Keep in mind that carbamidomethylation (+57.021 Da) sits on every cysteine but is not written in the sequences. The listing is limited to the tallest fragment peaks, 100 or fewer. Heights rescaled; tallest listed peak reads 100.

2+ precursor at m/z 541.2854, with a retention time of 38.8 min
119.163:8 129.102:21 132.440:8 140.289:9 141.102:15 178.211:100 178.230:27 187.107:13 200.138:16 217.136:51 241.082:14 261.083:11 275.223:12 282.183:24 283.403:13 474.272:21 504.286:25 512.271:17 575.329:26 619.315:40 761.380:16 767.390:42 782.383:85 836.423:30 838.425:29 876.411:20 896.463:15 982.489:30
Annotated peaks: 187.11 -> b2; 282.18 -> b3-H2O; 504.29 -> y3; 619.32 -> y4; 782.38 -> y5; 982.49 -> y7
Candidate: VSIYDSK[+114.0429]R
Probability: 99%
Also possible: none found
Elemental formula: C46H76N14O16
Monoisotopic mass: 1080.5564 Da
Bonds covered: 5 of 7
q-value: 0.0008
Stretches of unproven order: S6-R8

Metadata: The sample is from Homo sapiens. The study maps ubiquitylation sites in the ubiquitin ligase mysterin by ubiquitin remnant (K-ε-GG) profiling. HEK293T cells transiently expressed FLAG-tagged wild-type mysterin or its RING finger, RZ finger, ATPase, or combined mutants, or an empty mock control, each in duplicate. Recorded for this sample: strain: HEK293T; material: cells; genotype: mysterin wild type overexpression; extract: K-ε-GG ubiquitin remnant peptide enrichment. The proteins underwent trypsin digestion. Instrument and fragmentation method: Orbitrap Fusion Lumos, HCD.